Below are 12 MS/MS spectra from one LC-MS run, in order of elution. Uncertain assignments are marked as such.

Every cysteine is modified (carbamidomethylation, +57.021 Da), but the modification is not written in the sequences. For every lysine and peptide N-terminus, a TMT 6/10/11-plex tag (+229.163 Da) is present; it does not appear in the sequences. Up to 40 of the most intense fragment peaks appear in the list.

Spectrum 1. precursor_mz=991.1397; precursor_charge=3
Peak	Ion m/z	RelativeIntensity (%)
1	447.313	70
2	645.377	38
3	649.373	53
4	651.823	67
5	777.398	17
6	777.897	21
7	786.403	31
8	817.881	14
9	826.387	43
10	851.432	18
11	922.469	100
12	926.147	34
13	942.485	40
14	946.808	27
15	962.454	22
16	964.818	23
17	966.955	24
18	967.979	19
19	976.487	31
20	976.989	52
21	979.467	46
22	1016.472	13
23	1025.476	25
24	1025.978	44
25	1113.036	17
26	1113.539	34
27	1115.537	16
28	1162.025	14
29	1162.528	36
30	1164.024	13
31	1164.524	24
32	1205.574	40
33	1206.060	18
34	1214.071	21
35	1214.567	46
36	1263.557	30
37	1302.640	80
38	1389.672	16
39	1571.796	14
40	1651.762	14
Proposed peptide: SNTLPRSNTSS(+79.97)GASPPADASDSDAK
Reliability: doubtful, 25%
Lower-ranked matches: SNTLPRSNTS(+79.97)SGASPPADASDSDAK [doubtful, 25%]; SNTLPRSNTSSGAS(+79.97)PPADASDSDAK [doubtful, 15%]; SNTLPRS(+79.97)NTSSGASPPADASDSDAK [doubtful, 15%]
Assignments (first sequence): y2 447.31; y4 649.37; y6 851.43; y7 922.47; y11 1302.64; y11++ 651.82; y12 1389.67; y21++ 1164.02; b4 645.38; b18++ 1025.48; b21++ 1162.03; b14-H3PO4 1571.80; b14-H2O 1651.76; b14-H3PO4++ 786.40; b14-H2O++ 826.39; b18-H3PO4++ 976.49; b18-H2O++ 1016.47; b21-H3PO4++ 1113.04; b23-H3PO4++ 1214.07; b18-H3PO4++ iso1 976.99; b18++ iso1 1025.98; b21-H3PO4++ iso1 1113.54; b21++ iso1 1162.53; y21++ iso1 1164.52; b23-H3PO4++ iso1 1214.57

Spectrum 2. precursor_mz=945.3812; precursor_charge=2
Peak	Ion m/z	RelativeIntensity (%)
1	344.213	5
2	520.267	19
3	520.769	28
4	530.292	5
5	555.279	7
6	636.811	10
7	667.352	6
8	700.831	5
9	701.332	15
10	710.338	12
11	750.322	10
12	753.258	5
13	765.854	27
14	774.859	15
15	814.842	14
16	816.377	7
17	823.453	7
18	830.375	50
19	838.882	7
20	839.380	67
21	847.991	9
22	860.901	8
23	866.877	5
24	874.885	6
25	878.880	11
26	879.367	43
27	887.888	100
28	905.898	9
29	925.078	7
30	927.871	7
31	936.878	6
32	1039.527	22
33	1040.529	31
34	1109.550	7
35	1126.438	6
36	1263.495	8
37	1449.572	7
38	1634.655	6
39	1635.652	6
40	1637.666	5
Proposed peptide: NWHRTDS(+79.97)YEEED
Reliability: fairly confident, 90%
Matched intensity: 12%
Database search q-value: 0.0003
Source protein: Dynamin-like protein, putative (PF3D7_1218500, Q8I5M3)
Residues the ladder does not order: T5-D6, S7-D12
Assignments: b1 344.21; b2 530.29; b3 667.35; b4 823.45; b6 1039.53; b6++ 520.27; y6-H3PO4 753.26; b9-H3PO4++ 700.83

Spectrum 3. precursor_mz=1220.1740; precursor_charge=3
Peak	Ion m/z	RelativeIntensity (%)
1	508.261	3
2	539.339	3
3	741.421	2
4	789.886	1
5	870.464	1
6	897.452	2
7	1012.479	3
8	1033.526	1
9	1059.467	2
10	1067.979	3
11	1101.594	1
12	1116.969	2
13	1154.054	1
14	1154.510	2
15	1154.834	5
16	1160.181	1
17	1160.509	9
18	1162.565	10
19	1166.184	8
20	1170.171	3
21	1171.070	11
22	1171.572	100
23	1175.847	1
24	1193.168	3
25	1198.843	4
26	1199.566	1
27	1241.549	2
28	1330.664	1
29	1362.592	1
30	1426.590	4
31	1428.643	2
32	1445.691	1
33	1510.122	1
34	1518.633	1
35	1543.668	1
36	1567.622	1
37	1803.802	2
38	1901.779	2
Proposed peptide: YDQHNNM(+15.99)YDYNNNNNNS(+79.97)NAYEHNNK
Reliability: tentative, 60%
Assignments: y4 741.42; y5 870.46; y6 1033.53; y16++ 1116.97; b2 508.26; b9 1426.59; y16-H3PO4++ 1067.98; y23-NH3++ 1567.62; b9-CH4SO 1362.59; prec-CH4SO+++ 1198.84

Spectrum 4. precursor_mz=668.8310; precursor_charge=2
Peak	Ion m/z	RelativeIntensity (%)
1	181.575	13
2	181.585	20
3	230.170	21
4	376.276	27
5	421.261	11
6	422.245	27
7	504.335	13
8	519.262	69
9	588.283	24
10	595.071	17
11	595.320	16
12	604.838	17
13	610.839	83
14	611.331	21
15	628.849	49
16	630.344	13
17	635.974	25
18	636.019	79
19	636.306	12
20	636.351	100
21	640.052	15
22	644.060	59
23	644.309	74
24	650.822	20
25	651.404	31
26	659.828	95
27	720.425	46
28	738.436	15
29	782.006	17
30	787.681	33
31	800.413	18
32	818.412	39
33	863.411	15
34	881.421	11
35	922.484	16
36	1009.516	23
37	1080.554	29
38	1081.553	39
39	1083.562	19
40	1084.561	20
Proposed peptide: SS(+79.97)ENAYK
Reliability: leaning, 65%
Lower-ranked matches: S(+79.97)SENAYK [doubtful, 25%]
Source protein: EMP1 protein (A0A5P1A0Q1)
Assignments (first sequence): y1 376.28; y6-H3PO4 922.48; b6-H3PO4 863.41; prec-H2O++ 659.83; cleaved tag 230.17

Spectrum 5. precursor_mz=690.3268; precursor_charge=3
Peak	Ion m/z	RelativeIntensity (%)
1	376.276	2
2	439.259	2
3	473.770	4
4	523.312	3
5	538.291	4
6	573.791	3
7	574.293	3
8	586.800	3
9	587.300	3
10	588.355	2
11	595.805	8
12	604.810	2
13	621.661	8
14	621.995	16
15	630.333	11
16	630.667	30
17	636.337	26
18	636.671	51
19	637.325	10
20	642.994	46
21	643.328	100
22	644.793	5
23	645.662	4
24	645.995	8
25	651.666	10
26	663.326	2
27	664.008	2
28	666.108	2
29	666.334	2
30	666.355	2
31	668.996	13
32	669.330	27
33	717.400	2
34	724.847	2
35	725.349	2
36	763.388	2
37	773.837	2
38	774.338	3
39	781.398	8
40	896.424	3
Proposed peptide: YRNITS(+79.97)EDEEM(+15.99)K
Reliability: fairly confident, 85%
Matched intensity: 22%
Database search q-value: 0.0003
Source protein: FHA domain-containing protein, putative (PF3D7_1307800, Q8IEN7)
Residues the ladder does not order: Y1-T5, S6-E7
Assignments: y1 376.28; y2 523.31; y4 781.40; y5 896.42; b5++ 439.26; b8++ 644.79; b10++ 773.84; y3-CH4SO 588.36; y4-CH4SO 717.40; y4-H2O 763.39; b6-H3PO4++ 473.77; b7-H3PO4++ 538.29; b8-H3PO4++ 595.81; b10-H3PO4++ 724.85; prec-CH4SO+++ 669.00; prec-CH4SO+++ iso1 669.33; b10-H3PO4++ iso1 725.35; b10++ iso1 774.34

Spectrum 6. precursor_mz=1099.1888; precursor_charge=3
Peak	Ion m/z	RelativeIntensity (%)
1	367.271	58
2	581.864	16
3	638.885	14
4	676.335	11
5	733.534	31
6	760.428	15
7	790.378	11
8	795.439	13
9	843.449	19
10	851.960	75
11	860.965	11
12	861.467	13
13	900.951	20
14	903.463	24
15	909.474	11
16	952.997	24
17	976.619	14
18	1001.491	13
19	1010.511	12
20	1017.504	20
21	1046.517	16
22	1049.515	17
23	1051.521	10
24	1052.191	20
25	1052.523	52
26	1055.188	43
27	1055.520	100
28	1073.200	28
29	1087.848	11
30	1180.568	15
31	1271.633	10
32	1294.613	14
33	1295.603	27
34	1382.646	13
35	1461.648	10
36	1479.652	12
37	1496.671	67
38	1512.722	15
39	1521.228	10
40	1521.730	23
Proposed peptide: TSEENINYNSNNS(+79.97)NENSVQDKK
Reliability: tentative, 55%
Lower-ranked matches: TSEENINYNS(+79.97)NNSNENSVQDKK [doubtful, 30%]
Source protein: RNA-binding protein musashi, putative (PF3D7_0916700, Q8I2Y5)
Assignments (first sequence): y2 733.53; y2++ 367.27; y4 976.62; y6++ 581.86; y7++ 638.89; y9++ 760.43; y11++ 900.95; y13++ 1001.49; b4 676.34; b5 790.38; b6 903.46; b7 1017.50; b8 1180.57; b9 1294.61; y11-H3PO4++ 851.96

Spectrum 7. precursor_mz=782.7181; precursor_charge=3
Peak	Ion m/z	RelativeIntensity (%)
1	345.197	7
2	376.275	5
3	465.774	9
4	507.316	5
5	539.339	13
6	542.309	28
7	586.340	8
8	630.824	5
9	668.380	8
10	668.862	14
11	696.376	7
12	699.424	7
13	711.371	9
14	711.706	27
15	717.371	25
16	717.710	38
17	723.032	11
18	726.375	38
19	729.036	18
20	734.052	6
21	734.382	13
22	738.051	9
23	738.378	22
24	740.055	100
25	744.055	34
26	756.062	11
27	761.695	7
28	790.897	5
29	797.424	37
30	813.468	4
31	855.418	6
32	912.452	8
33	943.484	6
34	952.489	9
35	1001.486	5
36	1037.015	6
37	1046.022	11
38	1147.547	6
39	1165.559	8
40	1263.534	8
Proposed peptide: DGAIINNRPSS(+79.97)DEEYK
Reliability: fairly confident, 85%
Lower-ranked matches: DGAIINNRPS(+79.97)SDEEYK [doubtful, 15%]
Matched intensity: 36%
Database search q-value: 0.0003
Source protein: Niemann-Pick type C1-related protein (NCR1, Q8I266)
Residues the ladder does not order: G2-I4, N7-R8, P9-S11
Assignments (first sequence): y1 376.28; y2 539.34; y3 668.38; y4 797.42; y5 912.45; y8 1263.53; y15++ 1001.49; b1 345.20; b4 586.34; b5 699.42; b6 813.47; b8++ 542.31; y8-H3PO4 1165.56; y15-H3PO4++ 952.49; b11-H3PO4++ 668.86; b12-H3PO4++ 726.38; b13-H3PO4++ 790.90; b14-H3PO4++ 855.42

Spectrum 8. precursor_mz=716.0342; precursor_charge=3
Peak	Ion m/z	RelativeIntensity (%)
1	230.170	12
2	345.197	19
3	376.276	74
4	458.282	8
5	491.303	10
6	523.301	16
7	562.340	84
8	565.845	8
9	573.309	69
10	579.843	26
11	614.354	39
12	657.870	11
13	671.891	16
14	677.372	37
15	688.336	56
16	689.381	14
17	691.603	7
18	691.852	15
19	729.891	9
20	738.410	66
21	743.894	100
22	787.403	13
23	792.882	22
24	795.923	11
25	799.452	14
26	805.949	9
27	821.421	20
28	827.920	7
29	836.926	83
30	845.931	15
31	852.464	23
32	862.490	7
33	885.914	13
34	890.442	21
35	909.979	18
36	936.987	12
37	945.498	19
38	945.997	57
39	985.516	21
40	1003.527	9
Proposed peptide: DIDDKIS(+79.97)SGDADK
Reliability: confident, 98%
Matched intensity: 78%
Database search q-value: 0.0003
Source protein: Protein phosphatase PPM4, putative (PF3D7_1249300, Q8I4U1)
Residues the ladder does not order: S8-G9
Assignments: y1 376.28; y2 491.30; y3 562.34; y4 677.37; y6 821.42; y9++ 729.89; y10++ 787.40; b1 345.20; b2 458.28; b3 573.31; b4 688.34; b5++ 523.30; b6++ 579.84; b10++ 792.88; b12++ 885.91; y7-H3PO4 890.44; y8-H3PO4 1003.53; y10-H3PO4++ 738.41; y11-H3PO4++ 795.92; y12-H3PO4++ 852.46; b7-H3PO4++ 614.35; b8-H3PO4++ 657.87; b10-H3PO4++ 743.89; b12-H3PO4++ 836.93; cleaved tag 230.17

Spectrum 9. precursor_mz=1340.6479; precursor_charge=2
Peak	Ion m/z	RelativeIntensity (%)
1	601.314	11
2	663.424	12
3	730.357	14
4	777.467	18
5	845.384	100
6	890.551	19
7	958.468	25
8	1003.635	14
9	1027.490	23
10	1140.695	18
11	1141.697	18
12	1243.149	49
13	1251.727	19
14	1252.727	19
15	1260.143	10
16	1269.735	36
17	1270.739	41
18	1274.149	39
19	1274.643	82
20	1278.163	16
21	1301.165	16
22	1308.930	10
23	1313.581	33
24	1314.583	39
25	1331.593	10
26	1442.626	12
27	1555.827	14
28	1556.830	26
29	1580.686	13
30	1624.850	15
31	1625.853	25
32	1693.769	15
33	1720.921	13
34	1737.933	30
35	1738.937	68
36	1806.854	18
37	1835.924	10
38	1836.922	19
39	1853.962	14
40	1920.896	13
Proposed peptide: QNEEDIS(+79.97)GNDEHLLNSSIK
Reliability: confident, 99%
Matched intensity: 61%
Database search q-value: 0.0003
Source protein: Protein transport protein SEC31 (PF3D7_0214100, O96221)
Residues the ladder does not order: Q1-E3, G8-D10, S16-K19
Assignments: y4 663.42; y5 777.47; y6 890.55; y7 1003.64; y8 1140.70; y9 1269.74; y12 1555.83; y14 1835.92; b3 601.31; b4 730.36; b5 845.38; b6 958.47; y9-H2O 1251.73; y13-H3PO4 1624.85; y14-H3PO4 1737.93; b7-H3PO4 1027.49; b10-H3PO4 1313.58; b11-H3PO4 1442.63; y8 iso1 1141.70; y9-H2O iso1 1252.73; y9 iso1 1270.74; b10-H3PO4 iso1 1314.58; y12 iso1 1556.83; y13-H3PO4 iso1 1625.85; y14 iso1 1836.92

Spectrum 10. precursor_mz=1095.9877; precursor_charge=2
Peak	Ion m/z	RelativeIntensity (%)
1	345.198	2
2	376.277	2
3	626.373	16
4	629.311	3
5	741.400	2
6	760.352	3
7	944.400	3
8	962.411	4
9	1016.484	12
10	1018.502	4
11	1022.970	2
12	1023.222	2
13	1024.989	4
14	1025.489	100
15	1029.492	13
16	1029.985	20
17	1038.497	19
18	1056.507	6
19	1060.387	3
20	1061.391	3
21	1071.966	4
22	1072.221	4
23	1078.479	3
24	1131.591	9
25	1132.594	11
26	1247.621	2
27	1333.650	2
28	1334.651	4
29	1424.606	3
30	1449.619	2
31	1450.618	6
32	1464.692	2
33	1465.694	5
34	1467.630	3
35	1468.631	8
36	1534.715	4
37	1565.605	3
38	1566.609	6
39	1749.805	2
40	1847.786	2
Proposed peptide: DNTS(+79.97)MSDINYDSYK
Reliability: leaning, 75%
Lower-ranked matches: DNT(+79.97)SMSDINYDSYK [doubtful, 20%]
Source protein: phosphoinositide 5-phosphatase (PF3D7_0705500, Q8IC15)
Assignments (first sequence): y1 376.28; y3 626.37; y4 741.40; y6 1018.50; y7 1131.59; y9 1333.65; y10 1464.69; b1 345.20; b7 1060.39; b11 1565.61; b4-H3PO4 629.31; b5-H3PO4 760.35; b7-H3PO4 962.41; b11-H3PO4 1467.63; b7 iso1 1061.39; y7 iso1 1132.59

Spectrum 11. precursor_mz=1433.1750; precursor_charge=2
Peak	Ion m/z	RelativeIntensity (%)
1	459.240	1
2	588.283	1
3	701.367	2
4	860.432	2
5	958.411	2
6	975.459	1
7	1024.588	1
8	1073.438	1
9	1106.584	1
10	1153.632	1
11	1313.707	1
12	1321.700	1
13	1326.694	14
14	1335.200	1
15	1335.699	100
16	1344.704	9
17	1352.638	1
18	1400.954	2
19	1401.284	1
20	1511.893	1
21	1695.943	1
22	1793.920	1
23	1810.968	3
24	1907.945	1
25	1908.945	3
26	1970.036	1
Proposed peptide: NDEIPLIEKS(+79.97)DDS(+79.97)EGNDK
Reliability: fairly confident, 90%
Matched intensity: 10%
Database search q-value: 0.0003
Source protein: Nucleolar complex protein 2, putative (PF3D7_1340300, Q8IDT3)
Residues the ladder does not order: N1-D2, P5-I7, K9-D11, S13-K18
Assignments: y6 958.41; y7 1073.44; b2 459.24; b3 588.28; b4 701.37; b7 1024.59; b8 1153.63; b12 1907.95; y6-H3PO4 860.43; y7-H3PO4 975.46

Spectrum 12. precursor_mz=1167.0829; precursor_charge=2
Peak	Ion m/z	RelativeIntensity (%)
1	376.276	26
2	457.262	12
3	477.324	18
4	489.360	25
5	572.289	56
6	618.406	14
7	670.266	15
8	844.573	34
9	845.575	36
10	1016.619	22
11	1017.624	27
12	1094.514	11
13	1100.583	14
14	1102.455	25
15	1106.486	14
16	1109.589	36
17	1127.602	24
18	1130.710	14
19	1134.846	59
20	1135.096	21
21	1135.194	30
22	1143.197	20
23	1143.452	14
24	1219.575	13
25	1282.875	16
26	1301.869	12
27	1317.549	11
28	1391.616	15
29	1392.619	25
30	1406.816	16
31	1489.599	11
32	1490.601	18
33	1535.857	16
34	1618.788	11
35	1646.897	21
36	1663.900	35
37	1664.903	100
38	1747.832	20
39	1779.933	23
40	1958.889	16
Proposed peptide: TGS(+79.97)DEEFEIGDILEIK
Reliability: leaning, 65%
Lower-ranked matches: T(+79.97)GSDEEFEIGDILEIK [doubtful, 35%]
Source protein: Heterochromatin protein 1 (PF3D7_1220900, Q8I5K4)
Assignments (first sequence): y1 376.28; y2 489.36; y3 618.41; y5 844.57; y7 1016.62; y12 1663.90; b4 670.27; b9 1317.55; b11 1489.60; b3-H3PO4 457.26; b4-H3PO4 572.29; b8-H3PO4 1106.49; b9-H3PO4 1219.58; b11-H3PO4 1391.62; y5 iso1 845.58; y7 iso1 1017.62; b11 iso1 1490.60

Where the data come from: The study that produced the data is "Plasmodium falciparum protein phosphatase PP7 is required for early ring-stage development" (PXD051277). Sampled organism(s): Plasmodium falciparum 3D7. Experimental condition: strain: 3D7 DiCre PP7-HA:loxP; material: schizonts (saponin-lysed parasite pellet); medium: RPMI 1640 with Albumax II in human erythrocytes; extract: SMOAC phosphopeptide enrichment, basic reversed-phase fractionation; tmt channels: vehicle (DMSO) vs rapamycin-induced PP7 disruption, 5 each; fraction: fraction 4. Enzyme used for proteolysis: trypsin. Fragmentation: CID; instrument: Orbitrap Eclipse.